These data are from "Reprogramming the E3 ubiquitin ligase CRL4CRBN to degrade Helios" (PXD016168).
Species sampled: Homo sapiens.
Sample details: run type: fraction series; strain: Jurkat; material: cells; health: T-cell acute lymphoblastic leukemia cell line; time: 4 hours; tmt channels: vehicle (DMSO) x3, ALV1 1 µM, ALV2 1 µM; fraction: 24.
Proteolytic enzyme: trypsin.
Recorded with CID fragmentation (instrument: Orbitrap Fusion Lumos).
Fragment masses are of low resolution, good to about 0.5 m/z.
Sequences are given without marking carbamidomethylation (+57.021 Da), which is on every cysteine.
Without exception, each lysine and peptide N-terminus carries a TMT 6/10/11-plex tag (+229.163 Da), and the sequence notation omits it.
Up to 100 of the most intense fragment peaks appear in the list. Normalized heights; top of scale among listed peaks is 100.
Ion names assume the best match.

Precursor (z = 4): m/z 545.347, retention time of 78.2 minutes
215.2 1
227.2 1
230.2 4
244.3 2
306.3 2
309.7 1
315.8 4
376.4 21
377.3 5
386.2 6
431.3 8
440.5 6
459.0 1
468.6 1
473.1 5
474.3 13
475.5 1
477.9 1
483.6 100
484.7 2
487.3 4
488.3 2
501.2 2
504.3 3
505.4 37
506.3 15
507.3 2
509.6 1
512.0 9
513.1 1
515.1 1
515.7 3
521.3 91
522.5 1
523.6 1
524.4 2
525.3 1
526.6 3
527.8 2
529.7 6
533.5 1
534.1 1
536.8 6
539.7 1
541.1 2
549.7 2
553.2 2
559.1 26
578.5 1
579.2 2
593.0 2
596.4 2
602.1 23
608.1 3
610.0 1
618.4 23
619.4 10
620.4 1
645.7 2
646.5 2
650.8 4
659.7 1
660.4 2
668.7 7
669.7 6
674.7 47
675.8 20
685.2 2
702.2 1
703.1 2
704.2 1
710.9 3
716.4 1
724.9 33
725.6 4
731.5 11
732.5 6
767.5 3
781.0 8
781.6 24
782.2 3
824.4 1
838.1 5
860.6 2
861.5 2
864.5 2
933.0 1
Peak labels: 376.4 is y1 | 505.4 is y2 | 618.4 is y3 | 731.5 is y4 | 724.9 is b6++ | 483.6 is b6+++ | 781.0 is b7++ | 559.1 is b8+++ | 602.1 is b9+++ | 487.3 is y2-H2O | 521.3 is b7+++ or b3++ | 377.3 is y1 isotope | 506.3 is y2 isotope | 619.4 is y3 isotope | 732.5 is y4 isotope
What it could be:
1. KKPNYELLEK - secure, 99%
Calculated mass: 2177.3595 Da; Matched intensity: 60%; Cleavages seen: 4 of 9; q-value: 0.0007; Source protein: Cyclin-L1 (CCNL1, Q9UK58); Location: 292-301; Species: Homo sapiens; Measured neutral mass: 2177.359 Da; Order taken from the database: K1-E6